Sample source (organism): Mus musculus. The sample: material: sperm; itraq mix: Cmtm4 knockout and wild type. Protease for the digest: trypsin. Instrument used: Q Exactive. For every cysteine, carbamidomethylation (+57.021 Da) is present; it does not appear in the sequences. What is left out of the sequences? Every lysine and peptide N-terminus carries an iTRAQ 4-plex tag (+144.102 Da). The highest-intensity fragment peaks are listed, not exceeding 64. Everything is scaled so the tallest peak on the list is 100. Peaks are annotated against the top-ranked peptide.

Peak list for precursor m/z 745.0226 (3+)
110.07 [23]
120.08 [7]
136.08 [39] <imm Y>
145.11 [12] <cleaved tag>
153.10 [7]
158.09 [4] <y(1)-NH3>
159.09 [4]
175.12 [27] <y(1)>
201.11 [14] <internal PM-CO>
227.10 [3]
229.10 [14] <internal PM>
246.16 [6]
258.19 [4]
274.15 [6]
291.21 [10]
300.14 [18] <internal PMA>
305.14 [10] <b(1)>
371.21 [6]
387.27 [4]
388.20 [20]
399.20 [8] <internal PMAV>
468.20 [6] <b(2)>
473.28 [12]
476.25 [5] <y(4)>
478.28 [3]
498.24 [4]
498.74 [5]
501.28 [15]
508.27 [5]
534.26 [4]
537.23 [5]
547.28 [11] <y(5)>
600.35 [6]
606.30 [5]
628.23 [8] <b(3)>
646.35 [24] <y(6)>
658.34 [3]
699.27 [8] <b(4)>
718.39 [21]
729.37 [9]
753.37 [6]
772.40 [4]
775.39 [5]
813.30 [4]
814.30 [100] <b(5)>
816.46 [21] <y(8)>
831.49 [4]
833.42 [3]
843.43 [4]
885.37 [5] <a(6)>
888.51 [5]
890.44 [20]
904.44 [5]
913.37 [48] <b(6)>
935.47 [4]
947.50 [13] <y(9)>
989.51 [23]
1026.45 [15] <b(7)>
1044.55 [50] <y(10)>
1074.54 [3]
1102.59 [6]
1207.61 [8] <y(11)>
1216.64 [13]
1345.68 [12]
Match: CYCADVIYPMAVVATAER, 0.99
Explained intensity: 59% | Measured neutral mass: 2232.046 Da | Order not shown by the fragments: A11-V12, T15-E17